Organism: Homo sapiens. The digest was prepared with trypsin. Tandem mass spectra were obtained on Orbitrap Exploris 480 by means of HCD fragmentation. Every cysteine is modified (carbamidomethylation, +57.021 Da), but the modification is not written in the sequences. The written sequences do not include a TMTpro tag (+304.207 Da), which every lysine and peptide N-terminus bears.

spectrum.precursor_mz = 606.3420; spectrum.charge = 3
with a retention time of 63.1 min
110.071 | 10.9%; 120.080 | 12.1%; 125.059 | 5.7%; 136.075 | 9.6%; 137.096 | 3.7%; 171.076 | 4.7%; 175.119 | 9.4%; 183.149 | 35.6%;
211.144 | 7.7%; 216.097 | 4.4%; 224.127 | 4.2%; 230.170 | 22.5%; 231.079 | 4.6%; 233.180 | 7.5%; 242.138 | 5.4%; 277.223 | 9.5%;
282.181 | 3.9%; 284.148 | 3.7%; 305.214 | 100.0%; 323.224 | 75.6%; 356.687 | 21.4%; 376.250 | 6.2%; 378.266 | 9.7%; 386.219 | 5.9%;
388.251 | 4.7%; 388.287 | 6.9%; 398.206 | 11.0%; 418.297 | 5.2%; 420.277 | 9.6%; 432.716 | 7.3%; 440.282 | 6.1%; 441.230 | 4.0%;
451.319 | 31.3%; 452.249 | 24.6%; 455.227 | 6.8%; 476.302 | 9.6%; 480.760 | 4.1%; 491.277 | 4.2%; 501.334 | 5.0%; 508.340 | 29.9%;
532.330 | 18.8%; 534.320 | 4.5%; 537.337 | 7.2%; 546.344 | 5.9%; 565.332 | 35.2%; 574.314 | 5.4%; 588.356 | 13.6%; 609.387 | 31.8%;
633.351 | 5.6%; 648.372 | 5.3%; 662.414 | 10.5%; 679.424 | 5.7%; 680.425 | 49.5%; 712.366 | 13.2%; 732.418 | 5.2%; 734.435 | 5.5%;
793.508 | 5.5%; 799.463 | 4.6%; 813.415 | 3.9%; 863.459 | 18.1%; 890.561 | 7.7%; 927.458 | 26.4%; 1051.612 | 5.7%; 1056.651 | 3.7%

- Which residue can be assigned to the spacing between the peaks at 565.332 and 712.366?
  Here the gap is 147.034, a match for methionine (M) with oxidation with its residue mass of 147.035.

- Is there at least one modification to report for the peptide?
  Yes. Reportable: oxidation on M1 and oxidation on M3.

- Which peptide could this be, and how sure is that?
  M(ox)IM(ox)TNPIATGK
Match confidence: 99%

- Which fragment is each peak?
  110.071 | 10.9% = unassigned; 120.080 | 12.1% = unassigned; 125.059 | 5.7% = unassigned; 136.075 | 9.6% = unassigned; 137.096 | 3.7% = unassigned; 171.076 | 4.7% = unassigned; 175.119 | 9.4% = unassigned; 183.149 | 35.6% = unassigned;
211.144 | 7.7% = unassigned; 216.097 | 4.4% = unassigned; 224.127 | 4.2% = unassigned; 230.170 | 22.5% = unassigned; 231.079 | 4.6% = unassigned; 233.180 | 7.5% = unassigned; 242.138 | 5.4% = unassigned; 277.223 | 9.5% = unassigned;
282.181 | 3.9% = int PIA; 284.148 | 3.7% = unassigned; 305.214 | 100.0% = tag ion; 323.224 | 75.6% = unassigned; 356.687 | 21.4% = unassigned; 376.250 | 6.2% = unassigned; 378.266 | 9.7% = unassigned; 386.219 | 5.9% = unassigned;
388.251 | 4.7% = y5-H2O^2+; 388.287 | 6.9% = unassigned; 398.206 | 11.0% = unassigned; 418.297 | 5.2% = unassigned; 420.277 | 9.6% = unassigned; 432.716 | 7.3% = unassigned; 440.282 | 6.1% = unassigned; 441.230 | 4.0% = unassigned;
451.319 | 31.3% = y1; 452.249 | 24.6% = b1; 455.227 | 6.8% = unassigned; 476.302 | 9.6% = unassigned; 480.760 | 4.1% = unassigned; 491.277 | 4.2% = unassigned; 501.334 | 5.0% = b2-CH4SO; 508.340 | 29.9% = y2;
532.330 | 18.8% = unassigned; 534.320 | 4.5% = unassigned; 537.337 | 7.2% = a2; 546.344 | 5.9% = unassigned; 565.332 | 35.2% = b2; 574.314 | 5.4% = unassigned; 588.356 | 13.6% = unassigned; 609.387 | 31.8% = y3;
633.351 | 5.6% = unassigned; 648.372 | 5.3% = b3-CH4SO; 662.414 | 10.5% = y4-H2O; 679.424 | 5.7% = unassigned; 680.425 | 49.5% = y4; 712.366 | 13.2% = b3; 732.418 | 5.2% = unassigned; 734.435 | 5.5% = unassigned;
793.508 | 5.5% = y5; 799.463 | 4.6% = unassigned; 813.415 | 3.9% = b4; 863.459 | 18.1% = b5-CH4SO; 890.561 | 7.7% = y6; 927.458 | 26.4% = b5; 1051.612 | 5.7% = unassigned; 1056.651 | 3.7% = unassigned

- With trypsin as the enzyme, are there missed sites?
  No.

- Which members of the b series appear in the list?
  b1, b2, b3, b4 and b5.

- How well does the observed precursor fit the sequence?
  Error in ppm: -2.3 (calculated m/z 606.3434).

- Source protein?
  LIM and cysteine-rich domains protein 1 (LMCD1, Q9NZU5), residues 99 to 109.